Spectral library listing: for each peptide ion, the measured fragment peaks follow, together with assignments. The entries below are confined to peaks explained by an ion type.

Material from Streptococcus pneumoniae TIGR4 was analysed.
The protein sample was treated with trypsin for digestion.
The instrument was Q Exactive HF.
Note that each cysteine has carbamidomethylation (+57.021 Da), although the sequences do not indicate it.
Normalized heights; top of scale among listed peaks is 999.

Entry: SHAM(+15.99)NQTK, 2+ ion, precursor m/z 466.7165
74.060  95 = Imm-T
104.053  57 = Imm-M
110.071  158 = Imm-H
129.102  358 = y1-H2O
130.088  219 = y1-NH3
147.113  337 = y1
191.085  48 = internal AM(+15.99)-CO
197.103  240 = a2
207.089  100 = b2-H2O
209.105  47 = internal HA
219.081  95 = internal AM(+15.99)
225.098  999 = b2
230.150  226 = y2-H2O
243.110  45 = internal NQ
248.161  546 = y2
278.124  39 = b3-H2O
279.110  50 = b5++
296.135  174 = b3
358.204  33 = y3-H2O
359.194  47 = y3-NH3
391.201  176 = y7-CH4SO++
423.201  129 = y7++
434.716  87 = precursor-CH4SO++
490.262  59 = y4
573.296  72 = y5-CH4SO
637.291  28 = y5
644.340  176 = y6-CH4SO
708.328  80 = y6
Conf.: very high

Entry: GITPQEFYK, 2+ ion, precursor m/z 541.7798
84.080  64 = Imm-K-NH3
86.097  307 = Imm-L/I
129.102  165 = y1-H2O
130.086  100 = y1-NH3
136.075  146 = Imm-Y
143.118  999 = a2
147.112  129 = y1
171.113  509 = b2
226.116  106 = internal PQ
272.163  66 = b3
310.174  163 = y2
355.158  223 = internal PQE
406.201  176 = y6++
457.237  92 = y3
586.283  155 = y4
811.388  182 = y6
Conf.: very high

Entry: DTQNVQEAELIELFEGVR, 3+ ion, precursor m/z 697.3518
158.094  124 = y1-NH3
175.120  622 = y1
331.211  582 = y3
460.258  220 = y4
558.258  226 = b5
590.301  141 = y5-NH3
607.319  813 = y5
720.409  595 = y6
849.458  999 = y7
962.530  350 = y8
1015.419  161 = b9
1075.619  218 = y9
Conf.: very high